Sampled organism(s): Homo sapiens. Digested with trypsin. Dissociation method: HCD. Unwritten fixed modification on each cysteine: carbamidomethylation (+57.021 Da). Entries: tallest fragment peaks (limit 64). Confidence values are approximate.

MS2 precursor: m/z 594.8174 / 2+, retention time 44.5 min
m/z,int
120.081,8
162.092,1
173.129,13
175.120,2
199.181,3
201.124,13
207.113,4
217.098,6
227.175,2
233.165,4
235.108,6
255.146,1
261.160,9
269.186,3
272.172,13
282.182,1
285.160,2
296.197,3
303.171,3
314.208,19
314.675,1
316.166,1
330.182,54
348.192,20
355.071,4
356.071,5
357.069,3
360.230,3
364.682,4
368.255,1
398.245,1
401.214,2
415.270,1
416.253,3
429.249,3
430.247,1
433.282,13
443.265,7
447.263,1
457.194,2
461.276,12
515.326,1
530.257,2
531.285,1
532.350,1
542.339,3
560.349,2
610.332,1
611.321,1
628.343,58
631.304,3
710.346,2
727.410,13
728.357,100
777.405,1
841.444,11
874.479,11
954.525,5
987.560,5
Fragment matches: y1 +R = 175.12, y2 +P = 272.17, y3 +Q[Deamidated] = 401.21, y4 +E = 530.26, y5 +T = 631.30, y6 +P = 728.36, y6++ = 364.68, y7 +L = 841.44, y8 +L = 954.53, b2 +FS = 235.11, b3 +L = 348.19, b4 +L = 461.28, y2-NH3 = 255.15, y6-H2O = 710.35, b2-H2O = 217.10, b3-H2O = 330.18, b4-H2O = 443.27, a2 = 207.11, a4 = 433.28, internal SL-CO = 173.13, internal LL-CO = 199.18, internal SL = 201.12, internal LL = 227.18, internal SLL-H2O = 296.20, internal SLL = 314.21, internal PTEQ[Deamidated] = 457.19, F immonium = 120.08
Assignment: FSLLPTEQ[Deamidated]PR
Posterior probability: 0.99
Close rivals: none
Chemical formula: C54H85N13O17
Theoretical neutral mass: 1187.6186 Da
Mass error: +1.4 ppm
Share of listed intensity explained: 68%